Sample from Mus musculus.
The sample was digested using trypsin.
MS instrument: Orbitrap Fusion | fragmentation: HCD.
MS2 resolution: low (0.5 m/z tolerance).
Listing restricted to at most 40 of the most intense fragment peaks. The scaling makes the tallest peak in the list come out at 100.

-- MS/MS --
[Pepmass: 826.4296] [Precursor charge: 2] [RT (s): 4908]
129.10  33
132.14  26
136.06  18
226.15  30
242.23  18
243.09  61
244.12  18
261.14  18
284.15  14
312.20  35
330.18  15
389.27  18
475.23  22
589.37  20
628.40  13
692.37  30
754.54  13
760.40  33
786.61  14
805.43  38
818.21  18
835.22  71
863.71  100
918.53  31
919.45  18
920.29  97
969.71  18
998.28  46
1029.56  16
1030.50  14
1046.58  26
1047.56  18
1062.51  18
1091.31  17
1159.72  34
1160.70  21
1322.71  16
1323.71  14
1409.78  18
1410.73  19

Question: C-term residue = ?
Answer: Lysine, written K.

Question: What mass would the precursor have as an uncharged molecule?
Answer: The expression (m/z − 1.00728) × 2 evaluates to 1650.845 Da.

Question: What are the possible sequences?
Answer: NQSYLQLLCSLQNK - confident

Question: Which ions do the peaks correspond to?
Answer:
129.10,y1-18
136.06,Imm-Y
226.15,b2-17
243.09,b2
261.14,y2
312.20,b3-18
330.18,b3
389.27,y3
475.23,b4-18
589.37,y5
692.37,y6
760.40,y13-18^2
805.43,y7
818.21,precursor-17^2
918.53,y8
919.45,y8 M+1
1029.56,y9-17
1046.58,y9
1047.56,y9 M+1
1159.72,y10
1160.70,y10 M+1
1322.71,y11
1323.71,y11 M+1
1409.78,y12
1410.73,y12 M+1